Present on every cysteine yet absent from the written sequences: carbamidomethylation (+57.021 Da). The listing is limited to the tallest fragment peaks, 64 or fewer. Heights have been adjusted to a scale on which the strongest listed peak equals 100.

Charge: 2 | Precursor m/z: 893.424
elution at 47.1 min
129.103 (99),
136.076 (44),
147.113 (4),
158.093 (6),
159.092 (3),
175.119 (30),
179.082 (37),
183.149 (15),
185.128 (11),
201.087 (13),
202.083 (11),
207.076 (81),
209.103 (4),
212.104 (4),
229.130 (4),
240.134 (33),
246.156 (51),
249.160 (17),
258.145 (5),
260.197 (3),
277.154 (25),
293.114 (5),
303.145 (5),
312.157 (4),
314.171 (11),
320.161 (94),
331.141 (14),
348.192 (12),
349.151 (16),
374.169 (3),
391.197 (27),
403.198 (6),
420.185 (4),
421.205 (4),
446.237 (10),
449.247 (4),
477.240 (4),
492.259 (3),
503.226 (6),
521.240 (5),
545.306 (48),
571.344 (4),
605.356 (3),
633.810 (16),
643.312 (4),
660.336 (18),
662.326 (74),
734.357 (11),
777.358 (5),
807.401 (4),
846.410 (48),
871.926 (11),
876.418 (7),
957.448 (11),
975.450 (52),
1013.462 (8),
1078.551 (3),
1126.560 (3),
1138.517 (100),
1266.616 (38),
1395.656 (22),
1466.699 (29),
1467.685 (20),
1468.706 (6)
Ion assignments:
175.119	y1
246.156	y2
446.237	y4
545.306	y5
660.336	y6
846.410	y7
975.450	y8
1138.517	y9
1266.616	y10
633.810	y10^2
1395.656	y11
1466.699	y12
207.076	b1
320.161	b2
391.197	b3
158.093	y1-NH3
229.130	y2-NH3
957.448	y8-H2O
179.082	a1
185.128	internal-LA
201.087	internal-AE
240.134	internal-EK-H2O
258.145	internal-EK
293.114	internal-YE
314.171	internal-LAE
136.076	imm Y
159.092	imm W
Proposed sequence: (carb)-YLAEKYEWDVAEAR 0.99
Modifications: carbamylation on the N-terminus
Formula: C81H116N20O26
Cleavages seen: 12 of 13
Observed mass: 1784.833 Da
Order not shown by the fragments: A11-E12

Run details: Source species: Homo sapiens. The sample: material: lung tissue; clinical group: adjacent non-tumor lung; method: label-free LC-MS/MS, Q Exactive, basic reversed-phase fractionation; fraction: bRPLC fraction 11. Cleaved with trypsin. Fragmented using HCD.